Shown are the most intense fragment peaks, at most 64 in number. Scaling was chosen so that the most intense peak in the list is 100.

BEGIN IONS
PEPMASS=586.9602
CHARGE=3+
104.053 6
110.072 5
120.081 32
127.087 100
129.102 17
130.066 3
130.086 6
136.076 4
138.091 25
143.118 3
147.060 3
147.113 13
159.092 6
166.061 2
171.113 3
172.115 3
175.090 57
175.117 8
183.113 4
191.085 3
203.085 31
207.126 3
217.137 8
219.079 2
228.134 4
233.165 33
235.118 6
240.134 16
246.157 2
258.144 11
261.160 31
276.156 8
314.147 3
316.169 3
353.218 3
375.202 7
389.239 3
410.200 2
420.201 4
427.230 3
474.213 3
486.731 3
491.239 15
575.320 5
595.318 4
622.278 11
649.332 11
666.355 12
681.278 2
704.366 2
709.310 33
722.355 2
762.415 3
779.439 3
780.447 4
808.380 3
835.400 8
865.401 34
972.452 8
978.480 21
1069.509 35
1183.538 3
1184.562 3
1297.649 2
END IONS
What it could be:
* AMIFLNPHMEWIEK | very high, 99%
Modifications: none
Monoisotopic mass: 1757.8633 Da
Precursor mass error: -2.6 ppm
Cleavages seen: 11 of 13
Organism: Bacillus subtilis
Precursor neutral mass: 1757.859 Da
Order taken from the database: A1-M2, F4-L5
Fragment ions: 104.053 M immonium, 110.072 H immonium, 120.081 F immonium, 129.102 y1-18, 130.066 y2-17^2, 130.086 y1-17, 147.113 y1, 159.092 W immonium, 175.090 a2, 203.085 b2, 258.144 y2-18, 276.156 y2, 316.169 b3, 375.202 int. FLN, 389.239 y3, 486.731 y7^2, 575.320 y4, 681.278 int. PHMEW, 704.366 y5, 722.355 y11^2, 835.400 y6, 972.452 y7, 1069.509 y8, 1183.538 y9, 1184.562 b10

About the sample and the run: Source organism: Bacillus subtilis subsp. subtilis str. 168. Experimental condition: strain: 168. Proteins were cut into peptides with trypsin. The instrument was Q Exactive.